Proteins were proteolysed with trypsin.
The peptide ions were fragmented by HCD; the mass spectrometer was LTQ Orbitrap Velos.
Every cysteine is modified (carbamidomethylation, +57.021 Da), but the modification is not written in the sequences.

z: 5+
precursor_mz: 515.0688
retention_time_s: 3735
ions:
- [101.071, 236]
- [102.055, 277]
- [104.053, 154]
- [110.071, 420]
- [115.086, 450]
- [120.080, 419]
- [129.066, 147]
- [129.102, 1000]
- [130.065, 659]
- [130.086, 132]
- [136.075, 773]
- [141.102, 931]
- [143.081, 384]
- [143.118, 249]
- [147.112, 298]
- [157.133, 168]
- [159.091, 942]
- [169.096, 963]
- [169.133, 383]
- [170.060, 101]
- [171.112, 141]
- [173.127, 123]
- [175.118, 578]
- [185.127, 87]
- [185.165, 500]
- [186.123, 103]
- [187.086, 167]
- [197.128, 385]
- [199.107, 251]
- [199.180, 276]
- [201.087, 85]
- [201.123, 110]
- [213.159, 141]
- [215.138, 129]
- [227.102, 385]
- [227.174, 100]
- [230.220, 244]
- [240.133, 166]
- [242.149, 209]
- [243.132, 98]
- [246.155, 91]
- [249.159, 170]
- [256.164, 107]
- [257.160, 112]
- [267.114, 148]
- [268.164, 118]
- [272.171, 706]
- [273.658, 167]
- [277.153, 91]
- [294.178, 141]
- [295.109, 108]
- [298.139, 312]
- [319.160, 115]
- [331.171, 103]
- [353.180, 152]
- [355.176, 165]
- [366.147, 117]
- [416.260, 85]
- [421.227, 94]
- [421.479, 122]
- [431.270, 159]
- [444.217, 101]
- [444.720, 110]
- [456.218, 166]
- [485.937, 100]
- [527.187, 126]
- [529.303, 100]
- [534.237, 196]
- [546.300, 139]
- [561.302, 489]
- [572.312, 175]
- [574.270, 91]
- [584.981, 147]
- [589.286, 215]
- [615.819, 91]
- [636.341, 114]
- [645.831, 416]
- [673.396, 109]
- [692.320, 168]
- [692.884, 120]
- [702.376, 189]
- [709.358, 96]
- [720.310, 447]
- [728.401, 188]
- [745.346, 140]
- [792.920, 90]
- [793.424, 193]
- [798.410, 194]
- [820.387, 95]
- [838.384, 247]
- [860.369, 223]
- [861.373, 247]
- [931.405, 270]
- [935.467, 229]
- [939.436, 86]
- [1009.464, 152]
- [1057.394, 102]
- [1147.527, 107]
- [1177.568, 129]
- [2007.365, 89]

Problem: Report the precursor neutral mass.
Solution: Subtract 1.00728 from the m/z and multiply the result by 5: 2570.308 Da.

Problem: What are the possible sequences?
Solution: MYAPAWVAPEALQKKPEDTNRR
Confidence: high, 99%

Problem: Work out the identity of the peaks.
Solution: 101.071 imm(Q); 102.055 imm(E); 104.053 imm(M); 136.075 imm(Y); 159.091 imm(W); 175.118 y1; 240.133 int APA; 267.114 a2; 268.164 int VAP; 273.658 y4²⁺; 295.109 b2; 298.139 int APE; 331.171 y5²⁺; 355.176 int PAW; 366.147 b3; 444.217 y7²⁺; 444.720 y7²⁺+i; 485.937 y12³⁺; 534.237 b5; 561.302 y14³⁺; 572.312 y9²⁺; 584.981 y15³⁺; 636.341 y10²⁺; 692.320 a6; 692.884 y11²⁺; 720.310 b6; 728.401 y12²⁺; 792.920 y13²⁺

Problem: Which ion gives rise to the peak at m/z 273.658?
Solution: m/z 273.658 is identified as y4²⁺, representing the last 4 residues (TNRR), charge 2+.